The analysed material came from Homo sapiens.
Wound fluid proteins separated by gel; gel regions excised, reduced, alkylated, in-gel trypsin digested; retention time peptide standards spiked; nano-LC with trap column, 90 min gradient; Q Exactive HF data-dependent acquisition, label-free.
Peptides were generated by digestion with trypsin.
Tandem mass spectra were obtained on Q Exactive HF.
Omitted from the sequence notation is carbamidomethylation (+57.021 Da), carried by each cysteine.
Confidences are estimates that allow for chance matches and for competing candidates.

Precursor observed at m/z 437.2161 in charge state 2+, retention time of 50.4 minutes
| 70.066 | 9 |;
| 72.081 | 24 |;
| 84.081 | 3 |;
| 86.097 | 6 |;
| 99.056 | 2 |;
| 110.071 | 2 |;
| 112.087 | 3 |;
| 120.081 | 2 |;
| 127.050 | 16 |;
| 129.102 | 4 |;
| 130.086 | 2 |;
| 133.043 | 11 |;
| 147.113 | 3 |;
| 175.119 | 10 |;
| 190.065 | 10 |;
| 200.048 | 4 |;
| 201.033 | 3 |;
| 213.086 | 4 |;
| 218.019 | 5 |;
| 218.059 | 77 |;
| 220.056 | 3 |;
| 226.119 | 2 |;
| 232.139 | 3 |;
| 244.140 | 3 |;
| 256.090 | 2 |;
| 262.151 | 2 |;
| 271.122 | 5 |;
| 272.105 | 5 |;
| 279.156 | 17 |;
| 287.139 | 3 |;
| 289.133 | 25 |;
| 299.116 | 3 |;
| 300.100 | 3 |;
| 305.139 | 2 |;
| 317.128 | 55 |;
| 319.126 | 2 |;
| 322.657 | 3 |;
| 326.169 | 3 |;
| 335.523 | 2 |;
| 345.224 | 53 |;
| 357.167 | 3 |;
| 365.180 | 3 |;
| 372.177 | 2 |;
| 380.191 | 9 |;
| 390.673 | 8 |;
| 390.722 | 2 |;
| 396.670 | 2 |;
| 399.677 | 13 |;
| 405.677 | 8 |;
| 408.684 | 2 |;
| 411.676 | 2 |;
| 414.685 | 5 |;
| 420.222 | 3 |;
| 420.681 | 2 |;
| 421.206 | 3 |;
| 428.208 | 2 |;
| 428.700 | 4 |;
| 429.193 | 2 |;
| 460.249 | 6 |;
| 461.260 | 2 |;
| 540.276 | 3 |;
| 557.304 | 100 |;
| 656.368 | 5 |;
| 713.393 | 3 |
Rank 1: CGVPDLGR
P(correct): 99%
Chemical formula: C35H60N12O12S; Theoretical neutral mass: 872.4174 Da; Bond coverage: 7 of 7; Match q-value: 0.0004; Residues the ladder does not order: none
Peak assignments:
| 70.066 | 9 | = imm P;
| 72.081 | 24 | = imm V;
| 84.081 | 3 | = none;
| 86.097 | 6 | = imm L/I;
| 99.056 | 2 | = none;
| 110.071 | 2 | = none;
| 112.087 | 3 | = imm R-17;
| 120.081 | 2 | = none;
| 127.050 | 16 | = none;
| 129.102 | 4 | = none;
| 130.086 | 2 | = none;
| 133.043 | 11 | = a1;
| 147.113 | 3 | = none;
| 175.119 | 10 | = y1;
| 190.065 | 10 | = a2;
| 200.048 | 4 | = b2-18;
| 201.033 | 3 | = none;
| 213.086 | 4 | = int. PD;
| 218.019 | 5 | = none;
| 218.059 | 77 | = b2;
| 220.056 | 3 | = none;
| 226.119 | 2 | = none;
| 232.139 | 3 | = y2;
| 244.140 | 3 | = none;
| 256.090 | 2 | = none;
| 262.151 | 2 | = none;
| 271.122 | 5 | = none;
| 272.105 | 5 | = none;
| 279.156 | 17 | = y5^2;
| 287.139 | 3 | = none;
| 289.133 | 25 | = a3;
| 299.116 | 3 | = b3-18;
| 300.100 | 3 | = none;
| 305.139 | 2 | = none;
| 317.128 | 55 | = b3;
| 319.126 | 2 | = none;
| 322.657 | 3 | = none;
| 326.169 | 3 | = int. PDL;
| 335.523 | 2 | = none;
| 345.224 | 53 | = y3;
| 357.167 | 3 | = none;
| 365.180 | 3 | = none;
| 372.177 | 2 | = none;
| 380.191 | 9 | = none;
| 390.673 | 8 | = none;
| 390.722 | 2 | = none;
| 396.670 | 2 | = none;
| 399.677 | 13 | = none;
| 405.677 | 8 | = none;
| 408.684 | 2 | = none;
| 411.676 | 2 | = none;
| 414.685 | 5 | = none;
| 420.222 | 3 | = none;
| 420.681 | 2 | = none;
| 421.206 | 3 | = none;
| 428.208 | 2 | = prec-18^2;
| 428.700 | 4 | = prec-17^2;
| 429.193 | 2 | = none;
| 460.249 | 6 | = y4;
| 461.260 | 2 | = none;
| 540.276 | 3 | = y5-17;
| 557.304 | 100 | = y5;
| 656.368 | 5 | = y6;
| 713.393 | 3 | = y7